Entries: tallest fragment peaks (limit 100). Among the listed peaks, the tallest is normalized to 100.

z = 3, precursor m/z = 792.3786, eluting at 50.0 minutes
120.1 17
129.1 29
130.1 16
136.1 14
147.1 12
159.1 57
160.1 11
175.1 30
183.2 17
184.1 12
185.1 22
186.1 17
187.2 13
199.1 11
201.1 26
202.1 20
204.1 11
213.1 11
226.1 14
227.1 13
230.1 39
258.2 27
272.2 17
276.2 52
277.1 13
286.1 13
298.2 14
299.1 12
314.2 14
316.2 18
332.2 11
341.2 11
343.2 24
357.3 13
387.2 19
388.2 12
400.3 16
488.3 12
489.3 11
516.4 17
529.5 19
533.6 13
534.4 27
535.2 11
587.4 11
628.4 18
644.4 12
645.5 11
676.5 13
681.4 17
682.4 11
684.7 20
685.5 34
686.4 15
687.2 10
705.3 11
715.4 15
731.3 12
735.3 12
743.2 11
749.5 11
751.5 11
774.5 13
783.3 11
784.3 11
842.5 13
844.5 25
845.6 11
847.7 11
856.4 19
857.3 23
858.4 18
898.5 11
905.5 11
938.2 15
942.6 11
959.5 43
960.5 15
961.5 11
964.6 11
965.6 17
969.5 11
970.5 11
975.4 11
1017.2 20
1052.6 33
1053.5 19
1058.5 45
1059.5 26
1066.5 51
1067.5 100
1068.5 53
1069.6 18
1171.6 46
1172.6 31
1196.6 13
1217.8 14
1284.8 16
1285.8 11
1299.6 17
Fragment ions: 175.1: y1+; 272.2: y2+; 400.3: y3+; 529.5: y4+; 644.4: y5+; 715.4: y6+; 844.5: y7+; 959.5: y8+; 1058.5: y9+; 1171.6: y10+; 1284.8: y11+; 743.2: y13++; 938.2: y17++; 1017.2: y19++; 230.1: b2+; 343.2: b3+; 1052.6: b20++; 213.1: b2-NH3+; 1299.6: b13-H2O+; 845.6: y7+ iso1; 960.5: y8+ iso1; 1059.5: y9+ iso1; 1172.6: y10+ iso1; 1285.8: y11+ iso1
Putative peptide: NDLGTSSSEAEILVDEADEKPR (prob. 0.99)
Modifications: none; Explained intensity: 29%; Bond coverage: 15 of 21; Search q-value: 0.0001; Source protein: non-specific serine/threonine protein kinase (A0A913YCT5); Protein positions: 7970-7991; Protein's organism: Exaiptasia diaphana; Neutral mass: 2374.114 Da

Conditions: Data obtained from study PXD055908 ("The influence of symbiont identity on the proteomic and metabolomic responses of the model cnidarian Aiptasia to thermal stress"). The sample analysed here came from Exaiptasia diaphana. Enzymatic digestion was performed using trypsin. Fragmentation by HCD; spectra measured on Orbitrap Fusion Lumos. Fragment m/z values are accurate only to about 0.5.